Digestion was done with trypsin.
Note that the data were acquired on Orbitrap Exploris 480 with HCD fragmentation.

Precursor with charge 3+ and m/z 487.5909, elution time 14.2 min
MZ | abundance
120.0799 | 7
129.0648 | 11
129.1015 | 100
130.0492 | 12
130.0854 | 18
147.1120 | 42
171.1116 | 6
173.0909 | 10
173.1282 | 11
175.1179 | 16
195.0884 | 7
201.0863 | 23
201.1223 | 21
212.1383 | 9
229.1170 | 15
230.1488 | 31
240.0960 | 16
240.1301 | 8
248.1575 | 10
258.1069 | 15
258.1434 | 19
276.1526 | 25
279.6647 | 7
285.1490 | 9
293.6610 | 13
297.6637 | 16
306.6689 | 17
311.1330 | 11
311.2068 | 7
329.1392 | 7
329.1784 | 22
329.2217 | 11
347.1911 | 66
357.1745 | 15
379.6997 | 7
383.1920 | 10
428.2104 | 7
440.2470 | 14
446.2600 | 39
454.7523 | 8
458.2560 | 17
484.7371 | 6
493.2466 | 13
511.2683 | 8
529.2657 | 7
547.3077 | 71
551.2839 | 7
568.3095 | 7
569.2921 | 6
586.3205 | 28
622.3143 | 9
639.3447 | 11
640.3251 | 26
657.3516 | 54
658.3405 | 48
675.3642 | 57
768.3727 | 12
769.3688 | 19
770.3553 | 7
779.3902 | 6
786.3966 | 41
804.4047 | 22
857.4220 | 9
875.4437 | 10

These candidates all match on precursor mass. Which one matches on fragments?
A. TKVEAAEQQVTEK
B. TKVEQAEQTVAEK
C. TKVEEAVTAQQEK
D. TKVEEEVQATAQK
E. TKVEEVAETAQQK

B, which is TKVEQAEQTVAEK. The number of matched b and y ions is 7 for A, 16 for B, 6 for C, 4 for D and 4 for E.

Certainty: 0.99
Peaks accounted for: 129.1015 y1-H2O | 130.0854 y1-NH3 | 147.1120 y1 | 171.1116 internal VA | 173.0909 internal AE-CO | 173.1282 internal TV-CO | 201.0863 internal AE | 201.1223 internal TV | 212.1383 b2-H2O | 229.1170 internal VE | 230.1488 b2 | 240.0960 internal EQ-H2O | 258.1069 internal EQ | 258.1434 y2-H2O | 276.1526 y2 | 285.1490 b5-NH3 2+ | 293.6610 b5 2+ | 311.2068 b3-H2O | 329.1784 b6 2+ | 329.2217 b3 | 347.1911 y3 | 357.1745 internal VEQ | 428.2104 internal VEQA | 440.2470 b4-H2O | 446.2600 y4 | 458.2560 b4 | 493.2466 y9-H2O 2+ | 547.3077 y5 | 568.3095 b5-H2O | 569.2921 b5-NH3 | 586.3205 b5 | 639.3447 b6-H2O | 640.3251 b6-NH3 | 657.3516 b6 | 658.3405 y6-NH3 | 675.3642 y6 | 769.3688 b7-NH3 | 786.3966 b7 | 804.4047 y7 | 857.4220 y8-H2O | 875.4437 y8